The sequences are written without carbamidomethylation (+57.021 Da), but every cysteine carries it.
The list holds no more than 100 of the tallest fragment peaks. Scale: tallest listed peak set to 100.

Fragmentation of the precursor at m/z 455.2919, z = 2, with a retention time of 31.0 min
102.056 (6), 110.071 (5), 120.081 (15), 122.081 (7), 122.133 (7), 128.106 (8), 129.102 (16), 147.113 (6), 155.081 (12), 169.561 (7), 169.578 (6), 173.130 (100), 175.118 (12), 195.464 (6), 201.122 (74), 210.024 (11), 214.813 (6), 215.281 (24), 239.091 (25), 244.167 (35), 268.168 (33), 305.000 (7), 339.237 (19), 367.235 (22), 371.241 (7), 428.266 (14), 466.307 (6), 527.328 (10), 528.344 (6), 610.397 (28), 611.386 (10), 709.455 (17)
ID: TVVPGIVPK 99%
Mods: none | Molecular formula: C43H76N10O11 | Calculated monoisotopic mass: 908.5695 Da | Bond coverage: 4 of 8 | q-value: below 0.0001 | Order not shown by the fragments: T1-V2, P4-V7
Fragment matches:
mz,ion
129.102,y1-H2O
147.113,y1
155.081,int. PG
173.130,a2
201.122,b2
244.167,y2
268.168,int. PGI
367.235,int. VPGI
610.397,y6
709.455,y7

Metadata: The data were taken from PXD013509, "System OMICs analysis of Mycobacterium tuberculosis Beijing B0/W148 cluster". The sample under study is from Mycobacterium tuberculosis. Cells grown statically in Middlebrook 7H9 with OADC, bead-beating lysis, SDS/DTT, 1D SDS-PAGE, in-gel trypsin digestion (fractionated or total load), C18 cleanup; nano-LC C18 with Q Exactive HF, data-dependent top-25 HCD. Experimental condition: material: cells; medium: Middlebrook 7H9 with OADC; extract: whole-cell lysate, in-gel trypsin digest. The digest was prepared with trypsin.